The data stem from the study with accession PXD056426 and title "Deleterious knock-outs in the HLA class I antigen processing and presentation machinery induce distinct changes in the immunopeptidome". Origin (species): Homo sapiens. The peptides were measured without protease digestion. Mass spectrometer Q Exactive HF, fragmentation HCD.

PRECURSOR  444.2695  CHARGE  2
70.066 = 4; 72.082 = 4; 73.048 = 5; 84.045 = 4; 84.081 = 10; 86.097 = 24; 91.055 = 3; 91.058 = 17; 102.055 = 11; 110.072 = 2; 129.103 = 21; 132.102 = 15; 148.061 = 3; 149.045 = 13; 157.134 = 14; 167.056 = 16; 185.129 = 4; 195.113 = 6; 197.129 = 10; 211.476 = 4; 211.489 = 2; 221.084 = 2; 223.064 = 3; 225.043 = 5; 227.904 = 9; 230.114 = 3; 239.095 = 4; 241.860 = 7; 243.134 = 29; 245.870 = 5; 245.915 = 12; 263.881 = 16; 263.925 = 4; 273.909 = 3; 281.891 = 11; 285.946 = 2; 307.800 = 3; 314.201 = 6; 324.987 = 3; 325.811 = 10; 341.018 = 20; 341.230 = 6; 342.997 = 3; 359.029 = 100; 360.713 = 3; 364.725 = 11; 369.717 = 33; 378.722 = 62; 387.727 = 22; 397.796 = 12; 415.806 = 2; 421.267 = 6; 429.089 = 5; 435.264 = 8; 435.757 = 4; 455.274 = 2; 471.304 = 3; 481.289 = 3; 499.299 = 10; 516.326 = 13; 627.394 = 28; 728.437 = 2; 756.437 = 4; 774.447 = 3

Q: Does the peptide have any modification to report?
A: No, none.

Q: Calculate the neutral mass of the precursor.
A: The calculation (m/z − 1.00728) × 2 returns 886.524 Da.

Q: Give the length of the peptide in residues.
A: It has 8 residues.

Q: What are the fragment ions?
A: y1 132.102 | b2 185.129 | b3 341.230 | b5 499.299 | b6 627.394 | b6²⁺ 314.201 | b7 756.437 | b7²⁺ 378.722 | y2-H2O 243.134 | b5-H2O 481.289 | b7-H2O²⁺ 369.717 | a2 157.134 | a5 471.304 | prec-H2O²⁺ 435.264 | prec-NH3²⁺ 435.757 | immonium E-H2O 84.045 | immonium K-NH3 84.081 | immonium L/I 86.097 | immonium E 102.055

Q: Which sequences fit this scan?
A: AIRGTKEL
Posterior probability: 0.95

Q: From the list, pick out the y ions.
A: y1.

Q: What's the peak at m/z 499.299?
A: Peak at m/z 499.299, assigned b5: the first 5 residues (AIRGT), charge 1+.

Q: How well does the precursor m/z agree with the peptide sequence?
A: The error is +0.9 ppm relative to the theoretical m/z of 444.2691.

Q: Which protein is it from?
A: SPRY domain-containing SOCS box protein 3 (SPSB3, Q6PJ21), residues 137 to 144.